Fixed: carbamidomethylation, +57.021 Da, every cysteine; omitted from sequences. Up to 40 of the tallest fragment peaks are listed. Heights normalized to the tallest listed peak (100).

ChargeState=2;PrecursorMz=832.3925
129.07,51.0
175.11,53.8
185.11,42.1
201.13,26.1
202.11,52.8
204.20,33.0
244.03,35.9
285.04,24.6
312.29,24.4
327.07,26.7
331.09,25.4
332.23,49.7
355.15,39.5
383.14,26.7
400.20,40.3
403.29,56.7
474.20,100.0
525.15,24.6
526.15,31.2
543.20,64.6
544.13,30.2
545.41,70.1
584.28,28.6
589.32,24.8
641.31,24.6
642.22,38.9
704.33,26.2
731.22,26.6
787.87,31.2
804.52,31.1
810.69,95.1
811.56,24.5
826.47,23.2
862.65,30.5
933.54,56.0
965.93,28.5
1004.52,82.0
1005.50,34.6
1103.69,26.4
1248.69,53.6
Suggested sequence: [+42.0106]-TSNESVATGATEAAGAGK [0.90]
Modified residues: acetylation on the N-terminus; Elemental formula: C66H110N20O30; Monoisotopic mass: 1662.7697 Da; Error: +0.5 ppm; Bond coverage: 7 of 17; Residues the ladder does not order: T1-S5, T8-A10, T11-A13, G15-A16, G17-K18
Assignments: 474.20 (b4 or y6) | 1004.52 (y12) | 543.20 (b5-H2O) | 403.29 (y5) | 933.54 (y11) | 129.07 (y1-H2O) | 332.23 (y4) | 642.22 (b6-H2O) | 1005.50 (y12 M+1) | 204.20 (y2) | 544.13 (b5-H2O M+1) | 327.07 (b3-H2O) | 731.22 (b7) | 1103.69 (y13) | 704.33 (y8)

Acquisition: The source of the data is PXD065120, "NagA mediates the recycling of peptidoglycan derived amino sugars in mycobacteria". In terms of species, the sample is from Mycolicibacterium smegmatis. Experimental condition: material: whole cells; medium: Middlebrook 7H9; time: mid-exponential phase (OD600 0.8); genotype: nagA deletion mutant. Proteins were subjected to digestion with trypsin. Instrument of acquisition: Orbitrap Fusion. Expect fragment mass errors of up to 0.5 m/z.